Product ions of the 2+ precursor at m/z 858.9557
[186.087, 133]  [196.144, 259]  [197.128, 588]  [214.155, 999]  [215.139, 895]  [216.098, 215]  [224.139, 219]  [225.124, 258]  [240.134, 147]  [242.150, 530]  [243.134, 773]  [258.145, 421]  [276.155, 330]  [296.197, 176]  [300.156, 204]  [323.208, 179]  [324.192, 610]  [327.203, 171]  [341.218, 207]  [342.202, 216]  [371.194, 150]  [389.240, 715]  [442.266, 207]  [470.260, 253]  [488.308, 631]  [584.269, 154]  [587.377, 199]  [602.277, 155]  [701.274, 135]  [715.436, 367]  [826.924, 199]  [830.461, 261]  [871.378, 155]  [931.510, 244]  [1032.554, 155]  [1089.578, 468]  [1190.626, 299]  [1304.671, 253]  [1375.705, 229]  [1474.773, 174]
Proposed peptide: QIVANTGTTDGAVVLEK as its M+1 isotope
Chance of being right: 0.50
Lower-ranked matches: Q(+0.98)IVANTGTTDGAVVLEK (0.35)
Deamidation and a 13C precursor both add about 1 Da.
Source protein: Chaperonin GroEL (groEL, Q8KF02)
Residues: 453-469
Precursor neutral mass: 1715.897 Da (M+1 peak)
Annotation (first sequence): a2 214.16, internal-LE-CO 215.14, internal-LE 243.13, y3 389.24, y4 488.31, b3-NH3 324.19, b2 242.15, y11 1089.58, y2-H2O 258.15, y7 715.44, y2 276.16, y12 1190.63, y8 830.46, b2-NH3 225.12, y13 1304.67, y9 931.51, y14 1375.71, b2-H2O 224.14, internal-VLE 342.20, internal-NT 216.10, b3 341.22, y5 587.38, b3-H2O 323.21, y15 1474.77, internal-GAVV 327.20, y10 1032.55, internal-AN 186.09

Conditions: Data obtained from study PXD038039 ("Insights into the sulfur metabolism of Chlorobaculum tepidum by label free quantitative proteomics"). This one is from Chlorobaculum tepidum TLS. Experimental condition: material: whole cell lysate; time: 40 hours post incubation. Digestion: trypsin. Method used for fragmentation: HCD.